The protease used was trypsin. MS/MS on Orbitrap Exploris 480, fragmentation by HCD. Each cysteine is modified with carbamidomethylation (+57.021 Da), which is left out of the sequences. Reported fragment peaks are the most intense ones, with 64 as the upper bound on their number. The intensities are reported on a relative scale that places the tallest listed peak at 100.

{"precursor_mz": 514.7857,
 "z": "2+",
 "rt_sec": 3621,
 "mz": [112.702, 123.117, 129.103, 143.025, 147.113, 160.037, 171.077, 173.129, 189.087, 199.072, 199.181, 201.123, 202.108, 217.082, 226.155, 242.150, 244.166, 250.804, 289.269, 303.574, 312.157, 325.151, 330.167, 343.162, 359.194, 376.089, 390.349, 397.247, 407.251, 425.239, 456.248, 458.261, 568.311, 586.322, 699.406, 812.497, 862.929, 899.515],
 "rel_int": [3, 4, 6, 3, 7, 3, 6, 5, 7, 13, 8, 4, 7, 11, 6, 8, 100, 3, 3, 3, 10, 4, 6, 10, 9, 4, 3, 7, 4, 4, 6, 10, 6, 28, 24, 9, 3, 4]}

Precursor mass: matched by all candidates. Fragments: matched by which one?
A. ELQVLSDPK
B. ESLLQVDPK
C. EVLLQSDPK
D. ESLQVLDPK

B; ESLLQVDPK. How many b and y ions match? 4 for A, 10 for B, 4 for C and 8 for D.

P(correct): 99%
Peak assignments: 129.103 (y1-H2O) | 147.113 (y1) | 173.129 (SL-CO internal) | 189.087 (a2) | 199.072 (b2-H2O) | 201.123 (SL internal) | 217.082 (b2) | 226.155 (y2-H2O) | 242.150 (LQ internal) | 244.166 (y2) | 312.157 (b3-H2O) | 330.167 (b3) | 343.162 (QVD internal) | 359.194 (y3) | 425.239 (b4-H2O) | 456.248 (LQVD internal) | 458.261 (y4) | 568.311 (y5-H2O) | 586.322 (y5) | 699.406 (y6) | 812.497 (y7) | 899.515 (y8)